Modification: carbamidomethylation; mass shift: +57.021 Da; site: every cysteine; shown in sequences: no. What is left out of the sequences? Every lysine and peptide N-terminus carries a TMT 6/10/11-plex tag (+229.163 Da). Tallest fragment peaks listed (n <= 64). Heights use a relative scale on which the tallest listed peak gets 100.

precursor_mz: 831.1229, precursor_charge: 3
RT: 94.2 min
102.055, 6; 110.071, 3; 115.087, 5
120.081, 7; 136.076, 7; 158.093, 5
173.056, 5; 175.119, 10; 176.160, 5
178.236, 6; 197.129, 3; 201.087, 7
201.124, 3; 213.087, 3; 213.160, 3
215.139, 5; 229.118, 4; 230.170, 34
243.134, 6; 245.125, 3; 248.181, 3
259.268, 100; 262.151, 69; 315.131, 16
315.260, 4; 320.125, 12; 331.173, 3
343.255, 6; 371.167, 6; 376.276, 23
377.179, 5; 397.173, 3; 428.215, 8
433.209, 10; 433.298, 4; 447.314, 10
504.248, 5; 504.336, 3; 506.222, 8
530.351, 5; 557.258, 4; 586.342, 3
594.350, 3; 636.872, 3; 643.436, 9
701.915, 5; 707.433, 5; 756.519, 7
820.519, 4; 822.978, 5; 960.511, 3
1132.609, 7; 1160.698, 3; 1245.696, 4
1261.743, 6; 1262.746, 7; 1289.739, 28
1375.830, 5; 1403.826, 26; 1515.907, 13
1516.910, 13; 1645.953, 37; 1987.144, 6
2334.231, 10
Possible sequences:
1. LTEKETEILEILDEN(deam)SR, 99%
PTMs: deamidation on N15
Elemental formula: C102[13C]8H185N23[15N]2O39
Error: -0.1 ppm
Intensity explained: 36%
Cleavages seen: 10 of 16
Organism: Bacillus subtilis
Measured neutral mass: 2490.347 Da
Peaks accounted for:
102.055: imm E
158.093: y1-NH3
175.119: y1
230.170: tag ion
245.125: y2-NH3
262.151: y2
315.260: a1
343.255: b1
377.179: y3
506.222: y4
701.915: b8++
822.978: b10++
1160.698: b6
1261.743: a7
1262.746: a7 M+1
1289.739: b7
1515.907: b9
1516.910: b9 M+1

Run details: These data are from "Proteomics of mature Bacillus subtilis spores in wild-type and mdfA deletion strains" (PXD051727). In terms of species, the sample is from Bacillus subtilis PY79. Conditions of this sample: strain: PY79; material: mature spores; extract: high pH reversed-phase peptide fraction; fraction: 1. Digested with trypsin. Run on Orbitrap Fusion.